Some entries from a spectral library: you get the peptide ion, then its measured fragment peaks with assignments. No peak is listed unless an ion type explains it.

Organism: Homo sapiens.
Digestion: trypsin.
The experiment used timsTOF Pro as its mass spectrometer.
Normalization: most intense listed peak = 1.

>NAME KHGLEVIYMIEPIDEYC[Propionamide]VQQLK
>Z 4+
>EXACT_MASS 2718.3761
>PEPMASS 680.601
# | Product m/z | int | assignment
1 | 455.212 | 0.27 | internal EPID
2 | 468.237 | 0.16 | y7-NH3^2+
3 | 470.768 | 0.22 | b8^2+
4 | 516.314 | 0.36 | y4
5 | 530.241 | 0.12 | internal C[Propionamide]VQQ
6 | 536.285 | 0.43 | b9^2+
7 | 565.303 | 0.12 | b5
8 | 615.384 | 0.82 | y5
9 | 657.351 | 0.24 | b11^2+
10 | 664.376 | 0.36 | b6
11 | 703.855 | 0.38 | y11^2+
12 | 777.459 | 0.45 | b7
13 | 789.428 | 1.00 | y6
14 | 792.318 | 0.14 | internal PIDEYC[Propionamide]
15 | 940.525 | 0.36 | b8
16 | 1071.563 | 0.54 | b9
17 | 1081.531 | 0.12 | y8
18 | 1196.561 | 0.21 | y9
19 | 1313.690 | 0.14 | b11
Confidence: 99%

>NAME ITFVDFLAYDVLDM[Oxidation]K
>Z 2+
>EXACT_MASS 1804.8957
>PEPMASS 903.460
# | Product m/z | int | assignment
1 | 344.197 | 0.44 | b3-H2O
2 | 348.194 | 0.08 | internal TFV
3 | 362.173 | 0.19 | internal FVD
4 | 362.207 | 0.18 | b3
5 | 376.187 | 0.20 | internal DFL
6 | 409.176 | 0.12 | y3
7 | 447.226 | 0.17 | internal DFLA
8 | 463.217 | 0.08 | internal TFVD
9 | 509.242 | 0.08 | internal FVDF
10 | 522.255 | 0.29 | y4
11 | 558.294 | 0.18 | b5-H2O
12 | 576.300 | 0.15 | b5
13 | 621.326 | 0.14 | y5
14 | 672.359 | 0.16 | y6-CH4SO
15 | 695.375 | 0.11 | a6
16 | 705.367 | 0.31 | b6-H2O
17 | 723.368 | 0.11 | b6
18 | 736.355 | 0.39 | y6
19 | 808.464 | 0.13 | a7
20 | 818.452 | 0.08 | b7-H2O
21 | 819.458 | 0.08 | b7-H2O 13C
22 | 835.413 | 0.10 | y7-CH4SO
23 | 836.461 | 0.09 | b7
24 | 899.415 | 0.54 | y7
25 | 906.454 | 0.36 | y8-CH4SO
26 | 907.490 | 0.13 | b8
27 | 970.453 | 1.00 | y8
28 | 1083.541 | 0.35 | y9
29 | 1230.608 | 0.13 | y10
30 | 1345.636 | 0.23 | y11
31 | 1444.701 | 0.08 | y12
Confidence: 99%